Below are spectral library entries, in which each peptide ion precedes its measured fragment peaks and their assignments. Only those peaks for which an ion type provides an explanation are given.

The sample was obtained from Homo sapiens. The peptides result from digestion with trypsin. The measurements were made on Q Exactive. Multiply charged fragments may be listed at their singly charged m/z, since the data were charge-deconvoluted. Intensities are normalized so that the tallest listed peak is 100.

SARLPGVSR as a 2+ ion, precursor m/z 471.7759
112.088	6	imm R-NH3
131.082	7	a2
158.093	5	y1-NH3
159.077	7	b2
175.119	13	y1
245.125	3	y2-NH3
298.152	9	b3-NH3
315.177	8	b3
384.231	3	y7-NH3 2+
418.241	3	y4
515.295	28	y5
582.337	7	b6
628.377	8	y6
653.410	8	a7
681.405	5	b7
740.445	3	a8
767.456	2	y7-NH3
768.443	4	b8
855.523	3	y8
942.550	100	p
Conf.: firm